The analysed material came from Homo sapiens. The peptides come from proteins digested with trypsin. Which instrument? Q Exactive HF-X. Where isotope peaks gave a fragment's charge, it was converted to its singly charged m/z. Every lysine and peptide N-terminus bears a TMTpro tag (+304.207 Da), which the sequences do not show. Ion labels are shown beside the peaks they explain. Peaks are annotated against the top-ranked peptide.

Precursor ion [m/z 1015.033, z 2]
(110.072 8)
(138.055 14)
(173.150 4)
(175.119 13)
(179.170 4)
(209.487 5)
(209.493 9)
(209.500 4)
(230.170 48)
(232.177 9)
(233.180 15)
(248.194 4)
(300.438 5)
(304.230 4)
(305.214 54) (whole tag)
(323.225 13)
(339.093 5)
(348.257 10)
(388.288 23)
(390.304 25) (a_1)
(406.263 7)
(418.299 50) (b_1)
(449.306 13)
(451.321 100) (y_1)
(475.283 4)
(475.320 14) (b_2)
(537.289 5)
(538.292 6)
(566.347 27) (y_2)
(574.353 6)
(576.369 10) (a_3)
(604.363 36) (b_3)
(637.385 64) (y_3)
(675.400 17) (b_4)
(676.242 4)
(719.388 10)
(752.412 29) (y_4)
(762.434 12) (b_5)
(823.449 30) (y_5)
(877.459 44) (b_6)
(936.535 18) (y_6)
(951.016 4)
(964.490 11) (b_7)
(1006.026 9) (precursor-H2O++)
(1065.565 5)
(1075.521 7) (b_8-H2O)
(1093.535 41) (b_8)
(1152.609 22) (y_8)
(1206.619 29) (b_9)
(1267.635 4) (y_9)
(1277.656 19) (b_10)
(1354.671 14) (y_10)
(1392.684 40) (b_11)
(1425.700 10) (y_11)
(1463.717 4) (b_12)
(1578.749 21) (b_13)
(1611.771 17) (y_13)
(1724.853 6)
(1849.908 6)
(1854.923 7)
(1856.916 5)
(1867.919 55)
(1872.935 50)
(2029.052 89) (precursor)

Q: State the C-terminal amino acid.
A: Lysine, i.e. K.

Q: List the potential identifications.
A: LGEASDSELADADK 99%

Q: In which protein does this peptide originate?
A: Centrosomal protein of 170 kDa (CEP170, Q5SW79), residues 1108 to 1121.

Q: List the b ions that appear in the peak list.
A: b1, b2, b3, b4, b5, b6, b7, b8, b9, b10, b11, b12 and b13.